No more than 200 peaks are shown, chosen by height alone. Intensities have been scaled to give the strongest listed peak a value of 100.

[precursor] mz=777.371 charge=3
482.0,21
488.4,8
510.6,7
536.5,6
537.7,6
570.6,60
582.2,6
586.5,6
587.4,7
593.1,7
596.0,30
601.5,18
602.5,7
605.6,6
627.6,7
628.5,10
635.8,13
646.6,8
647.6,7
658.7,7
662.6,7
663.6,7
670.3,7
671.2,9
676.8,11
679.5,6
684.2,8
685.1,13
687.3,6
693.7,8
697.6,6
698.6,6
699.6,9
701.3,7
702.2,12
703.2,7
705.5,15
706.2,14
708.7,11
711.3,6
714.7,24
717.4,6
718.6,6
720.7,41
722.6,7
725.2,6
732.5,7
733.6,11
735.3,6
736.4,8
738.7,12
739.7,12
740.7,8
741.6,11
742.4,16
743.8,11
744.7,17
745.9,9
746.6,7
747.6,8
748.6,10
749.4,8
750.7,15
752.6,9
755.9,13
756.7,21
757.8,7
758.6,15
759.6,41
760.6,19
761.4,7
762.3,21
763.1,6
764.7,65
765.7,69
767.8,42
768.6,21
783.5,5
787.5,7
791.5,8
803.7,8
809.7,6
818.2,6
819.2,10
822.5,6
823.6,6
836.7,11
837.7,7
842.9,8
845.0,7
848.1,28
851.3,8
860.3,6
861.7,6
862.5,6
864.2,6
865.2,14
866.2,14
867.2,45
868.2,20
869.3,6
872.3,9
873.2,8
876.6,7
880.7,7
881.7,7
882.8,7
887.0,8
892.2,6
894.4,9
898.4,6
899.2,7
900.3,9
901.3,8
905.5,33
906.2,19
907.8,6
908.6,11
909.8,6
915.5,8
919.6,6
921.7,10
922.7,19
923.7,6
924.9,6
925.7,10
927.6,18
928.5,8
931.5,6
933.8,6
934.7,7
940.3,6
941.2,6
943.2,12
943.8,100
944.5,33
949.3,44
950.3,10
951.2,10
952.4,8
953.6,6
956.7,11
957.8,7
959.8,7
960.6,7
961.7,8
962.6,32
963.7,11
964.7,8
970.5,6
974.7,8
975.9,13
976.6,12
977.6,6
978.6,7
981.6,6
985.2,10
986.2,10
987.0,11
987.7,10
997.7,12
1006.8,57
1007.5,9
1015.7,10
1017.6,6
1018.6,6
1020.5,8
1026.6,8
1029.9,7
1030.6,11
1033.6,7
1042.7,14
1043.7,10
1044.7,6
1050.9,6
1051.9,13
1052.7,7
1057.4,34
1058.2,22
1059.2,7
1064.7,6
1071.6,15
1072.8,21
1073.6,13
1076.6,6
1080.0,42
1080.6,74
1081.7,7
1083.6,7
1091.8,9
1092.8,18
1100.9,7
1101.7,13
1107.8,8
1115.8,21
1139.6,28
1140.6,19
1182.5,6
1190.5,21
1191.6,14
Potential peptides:
  VAFDSDGDRLN(+0.98)PDYYIQNVK	65%
  VAFDSDGDRLNPDYYIQNVK with an M+1 precursor	5%
Interpreted peaks for the first candidate: y4 at 488.4, b11 2+ at 596.0, y5 at 601.5, y5 isotope at 602.5, y18 3+ at 720.7, y6 at 764.7, y7 at 927.6, y7 isotope at 928.5, y16 2+ at 949.3, b17 2+ at 986.2, y17 2+ at 1006.8, y8 at 1042.7, y8 isotope at 1043.7, y18 2+ at 1080.6, b19 2+ at 1092.8, y9 at 1139.6, y9 isotope at 1140.6

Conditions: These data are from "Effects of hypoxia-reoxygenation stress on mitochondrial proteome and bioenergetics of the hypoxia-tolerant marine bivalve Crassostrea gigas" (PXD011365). The sample originates from Magallana gigas. The peptides result from digestion with trypsin. Fragment m/z values are accurate only to about 0.5.